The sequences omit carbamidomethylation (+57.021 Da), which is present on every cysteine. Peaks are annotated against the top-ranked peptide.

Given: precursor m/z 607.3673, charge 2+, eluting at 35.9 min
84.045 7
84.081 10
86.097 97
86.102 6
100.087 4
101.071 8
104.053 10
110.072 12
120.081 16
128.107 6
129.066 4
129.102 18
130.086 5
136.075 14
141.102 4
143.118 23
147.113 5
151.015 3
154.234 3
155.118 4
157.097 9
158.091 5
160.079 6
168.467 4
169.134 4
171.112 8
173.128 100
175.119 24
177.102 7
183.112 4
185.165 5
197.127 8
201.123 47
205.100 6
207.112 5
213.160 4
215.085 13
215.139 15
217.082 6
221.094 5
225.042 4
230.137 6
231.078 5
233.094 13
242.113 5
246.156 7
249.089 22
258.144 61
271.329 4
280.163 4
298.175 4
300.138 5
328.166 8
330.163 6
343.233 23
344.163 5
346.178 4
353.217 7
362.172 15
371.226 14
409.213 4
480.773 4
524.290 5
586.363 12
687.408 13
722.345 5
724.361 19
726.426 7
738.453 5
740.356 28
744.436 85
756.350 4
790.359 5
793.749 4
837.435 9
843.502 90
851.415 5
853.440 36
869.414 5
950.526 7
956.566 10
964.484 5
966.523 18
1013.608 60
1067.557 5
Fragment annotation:
| m/z | ion |
|---|---|
| 175.119 | y1 |
| 586.363 | y6 |
| 687.408 | y7 |
| 744.436 | y8 |
| 843.502 | y9 |
| 1013.608 | y11 |
| 201.123 | b2 |
| 258.144 | b3 |
| 371.226 | b4 |
| 158.091 | y1-17 |
| 726.426 | y8-18 |
| 183.112 | b2-18 |
| 353.217 | b4-18 |
| 173.128 | a2 |
| 343.233 | a4 |
| 101.071 | internal GA-28 |
| 129.066 | internal GA |
| 129.102 | internal VG-28 |
| 143.118 | internal GI-28 |
| 157.097 | internal VG |
| 171.112 | internal GI |
| 185.165 | internal IV-28 |
| 213.160 | internal IV |
| 86.097 | imm. L/I |
Putative peptide: TVGIVGTGAIGLR
Chance of being right: 99%
Next best: nothing close
Chemical formula: C53H96N16O16
Intensity explained: 60%
Bonds covered: 7 of 12
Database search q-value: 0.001
Organism: Pseudoramibacter alactolyticus
Precursor neutral mass: 1212.720 Da

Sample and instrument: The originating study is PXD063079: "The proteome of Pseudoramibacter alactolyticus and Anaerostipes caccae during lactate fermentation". Species listed for the study: Anaerostipes caccae and Pseudoramibacter alactolyticus. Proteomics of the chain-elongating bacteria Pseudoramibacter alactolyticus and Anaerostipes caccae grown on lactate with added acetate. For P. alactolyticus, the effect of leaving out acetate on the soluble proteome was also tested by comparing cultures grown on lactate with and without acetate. Recorded for this sample: material: cells; time: mid-exponential phase. Digestion: trypsin. The spectra come from Q Exactive, and fragmentation was by HCD.